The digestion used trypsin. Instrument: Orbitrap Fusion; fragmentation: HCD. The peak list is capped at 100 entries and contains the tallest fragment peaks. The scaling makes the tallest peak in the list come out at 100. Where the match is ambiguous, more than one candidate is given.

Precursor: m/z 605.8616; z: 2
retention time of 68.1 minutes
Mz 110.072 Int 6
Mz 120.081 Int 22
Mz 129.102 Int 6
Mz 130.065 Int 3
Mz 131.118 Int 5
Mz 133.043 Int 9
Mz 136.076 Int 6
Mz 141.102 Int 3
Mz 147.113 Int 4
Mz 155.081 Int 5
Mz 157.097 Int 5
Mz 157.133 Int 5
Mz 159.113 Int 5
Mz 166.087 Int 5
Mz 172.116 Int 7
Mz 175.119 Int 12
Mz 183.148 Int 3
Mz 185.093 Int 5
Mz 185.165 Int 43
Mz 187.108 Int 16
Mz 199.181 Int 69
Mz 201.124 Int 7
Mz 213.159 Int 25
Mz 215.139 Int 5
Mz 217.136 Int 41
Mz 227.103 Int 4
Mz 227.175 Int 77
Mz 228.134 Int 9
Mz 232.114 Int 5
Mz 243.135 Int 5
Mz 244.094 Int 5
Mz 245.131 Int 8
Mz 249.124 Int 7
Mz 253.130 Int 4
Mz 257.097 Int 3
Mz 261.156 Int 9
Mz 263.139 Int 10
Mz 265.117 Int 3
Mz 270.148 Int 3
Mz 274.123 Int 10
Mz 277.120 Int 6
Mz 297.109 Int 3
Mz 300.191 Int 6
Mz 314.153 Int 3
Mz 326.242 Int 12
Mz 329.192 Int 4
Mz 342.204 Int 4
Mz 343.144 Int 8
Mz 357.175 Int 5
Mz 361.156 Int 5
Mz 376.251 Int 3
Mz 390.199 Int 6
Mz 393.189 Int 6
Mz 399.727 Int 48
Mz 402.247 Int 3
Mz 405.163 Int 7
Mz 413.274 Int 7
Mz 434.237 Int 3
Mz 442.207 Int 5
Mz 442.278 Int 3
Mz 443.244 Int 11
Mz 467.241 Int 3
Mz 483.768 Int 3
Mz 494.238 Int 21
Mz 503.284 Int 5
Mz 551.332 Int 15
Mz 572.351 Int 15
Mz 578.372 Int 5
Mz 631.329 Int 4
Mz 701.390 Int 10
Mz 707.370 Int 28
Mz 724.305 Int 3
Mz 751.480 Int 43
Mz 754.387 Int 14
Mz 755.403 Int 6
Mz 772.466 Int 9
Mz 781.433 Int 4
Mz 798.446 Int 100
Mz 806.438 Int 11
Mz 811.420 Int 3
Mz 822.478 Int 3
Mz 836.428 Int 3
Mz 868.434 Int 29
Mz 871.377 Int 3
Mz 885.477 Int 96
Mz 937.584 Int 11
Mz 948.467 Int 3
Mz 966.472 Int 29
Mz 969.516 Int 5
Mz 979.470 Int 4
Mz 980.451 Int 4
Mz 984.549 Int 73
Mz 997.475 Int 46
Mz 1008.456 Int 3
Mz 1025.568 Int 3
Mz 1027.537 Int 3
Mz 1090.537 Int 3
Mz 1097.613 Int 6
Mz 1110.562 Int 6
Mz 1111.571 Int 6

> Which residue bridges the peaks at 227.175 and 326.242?
With a residue mass of 99.068, valine (V) matches the gap of 99.067.

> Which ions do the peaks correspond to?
{"y1+": 175.119, "y3+": 402.247, "y5+": 572.351, "y6+": 701.390, "y7+": 798.446, "y7++": 399.727, "y8+": 885.477, "y8++": 443.244, "y9+": 984.549, "y10+": 1097.613, "b2+": 227.175, "b3+": 326.242, "b4+": 413.274, "y7-NH3+": 781.433, "y8-H2O++": 434.237, "y9-H2O++": 483.768, "a2+": 199.181, "int. SP-CO": 157.097, "int. VS-CO": 159.113, "int. SP": 185.093, "int. LV-CO": 185.165, "int. VS": 187.108, "int. LV": 213.159, "int. PE": 227.103, "int. LN": 228.134, "int. LVS": 300.191}

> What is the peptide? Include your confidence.
LLVSPEGLNIR
How sure: 99%

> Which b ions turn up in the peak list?
b2, b3 and b4.

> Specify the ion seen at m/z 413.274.
m/z 413.274 corresponds to b4+, i.e. the first 4 residues (LLVS), charge 1+.

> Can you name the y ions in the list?
y1, y3, y5, y6, y7, y8, y9 and y10.

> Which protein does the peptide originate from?
Poly [ADP-ribose] polymerase (Parp14, F1LZ05), residues 994 to 1004 (other genes whose proteins hold it: 1).